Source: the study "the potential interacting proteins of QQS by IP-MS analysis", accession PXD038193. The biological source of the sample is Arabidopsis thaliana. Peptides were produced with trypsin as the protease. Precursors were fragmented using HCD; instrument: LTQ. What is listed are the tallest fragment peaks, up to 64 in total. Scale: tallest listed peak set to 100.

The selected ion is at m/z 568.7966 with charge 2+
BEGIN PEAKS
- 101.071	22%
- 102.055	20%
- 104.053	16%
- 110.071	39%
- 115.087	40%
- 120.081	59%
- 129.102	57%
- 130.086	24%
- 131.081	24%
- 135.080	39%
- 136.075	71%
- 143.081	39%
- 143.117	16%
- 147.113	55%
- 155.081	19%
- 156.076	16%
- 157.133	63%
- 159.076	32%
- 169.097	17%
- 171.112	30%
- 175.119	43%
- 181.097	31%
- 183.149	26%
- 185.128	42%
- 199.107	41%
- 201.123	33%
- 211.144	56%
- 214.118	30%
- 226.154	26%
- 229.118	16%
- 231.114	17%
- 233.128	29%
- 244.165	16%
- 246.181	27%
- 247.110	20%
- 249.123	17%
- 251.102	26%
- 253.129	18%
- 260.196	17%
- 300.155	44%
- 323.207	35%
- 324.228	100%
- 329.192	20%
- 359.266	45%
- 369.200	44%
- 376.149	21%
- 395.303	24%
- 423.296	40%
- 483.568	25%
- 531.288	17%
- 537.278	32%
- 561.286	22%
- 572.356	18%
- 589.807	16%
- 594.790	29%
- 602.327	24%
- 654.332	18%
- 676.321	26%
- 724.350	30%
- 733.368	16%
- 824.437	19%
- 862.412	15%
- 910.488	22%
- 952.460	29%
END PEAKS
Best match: LADLYGDEIK
Estimated confidence: 0.99
Not ruled out: nothing close
PTMs: none | Elemental formula: C51H81N11O18 | Error: +2.2 ppm | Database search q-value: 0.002 | Observed mass: 1135.579 Da
Assigned peaks: 102.055 -> immonium E, 129.102 -> y1-H2O+, 130.086 -> y1-NH3+, 136.075 -> immonium Y, 147.113 -> y1+, 157.133 -> a2+, 185.128 -> b2+, 260.196 -> y2+, 300.155 -> b3+, 561.286 -> y5+, 724.350 -> y6+, 952.460 -> y8+